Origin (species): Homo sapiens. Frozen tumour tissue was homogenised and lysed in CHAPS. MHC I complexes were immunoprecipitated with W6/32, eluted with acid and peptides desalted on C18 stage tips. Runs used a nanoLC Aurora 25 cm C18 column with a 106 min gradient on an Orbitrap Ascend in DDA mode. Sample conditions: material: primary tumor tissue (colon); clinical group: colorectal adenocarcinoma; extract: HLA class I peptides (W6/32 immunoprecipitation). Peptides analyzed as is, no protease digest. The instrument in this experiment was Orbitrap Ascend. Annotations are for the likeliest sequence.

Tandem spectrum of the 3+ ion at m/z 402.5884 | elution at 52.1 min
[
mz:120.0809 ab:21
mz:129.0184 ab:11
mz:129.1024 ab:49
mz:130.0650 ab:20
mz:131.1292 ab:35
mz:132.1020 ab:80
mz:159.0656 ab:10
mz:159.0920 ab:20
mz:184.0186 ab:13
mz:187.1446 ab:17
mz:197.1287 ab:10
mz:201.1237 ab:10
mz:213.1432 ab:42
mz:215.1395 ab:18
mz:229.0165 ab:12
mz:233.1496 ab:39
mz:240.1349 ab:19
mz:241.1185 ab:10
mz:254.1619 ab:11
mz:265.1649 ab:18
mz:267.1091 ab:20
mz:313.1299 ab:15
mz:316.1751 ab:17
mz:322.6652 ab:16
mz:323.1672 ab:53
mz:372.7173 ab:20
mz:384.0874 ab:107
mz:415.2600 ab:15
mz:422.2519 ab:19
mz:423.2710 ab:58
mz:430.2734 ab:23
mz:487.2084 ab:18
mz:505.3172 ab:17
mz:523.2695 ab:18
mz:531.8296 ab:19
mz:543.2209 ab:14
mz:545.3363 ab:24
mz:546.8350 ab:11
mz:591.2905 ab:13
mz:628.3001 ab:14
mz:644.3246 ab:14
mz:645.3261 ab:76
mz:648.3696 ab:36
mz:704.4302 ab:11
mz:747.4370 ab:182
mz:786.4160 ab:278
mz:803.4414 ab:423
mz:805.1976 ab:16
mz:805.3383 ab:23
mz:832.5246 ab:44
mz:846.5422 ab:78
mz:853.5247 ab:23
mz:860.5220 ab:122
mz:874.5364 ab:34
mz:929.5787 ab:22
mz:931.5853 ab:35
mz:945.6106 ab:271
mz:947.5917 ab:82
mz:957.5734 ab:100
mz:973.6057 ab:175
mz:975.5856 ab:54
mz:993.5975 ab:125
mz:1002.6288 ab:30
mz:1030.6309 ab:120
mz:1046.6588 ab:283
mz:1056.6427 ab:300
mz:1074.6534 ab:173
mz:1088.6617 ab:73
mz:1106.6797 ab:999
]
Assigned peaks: 1106.6797 is y9 | 1056.6427 is b9-H2O | 1046.6588 is a9 | 945.6106 is a8 | 747.4370 is b6 | 973.6057 is b8 | 1074.6534 is b9 | 860.5220 is b7 | 132.1020 is y1 | 1088.6617 is y9-H2O | 832.5246 is a7 | 233.1496 is y2 | 648.3696 is internal PRTHR | 853.5247 is y7 | 422.2519 is b7-NH3^2 | 215.1395 is y2-H2O | 505.3172 is y8^2 | 254.1619 is internal PR | 197.1287 is b2
Best hit: VPRTHRLITL (prob. 0.99)
Modifications: none
Elemental formula: C54H96N18O13
Precursor mass error: +2.4 ppm
Protein's organism: Homo sapiens
Precursor neutral mass: 1204.743 Da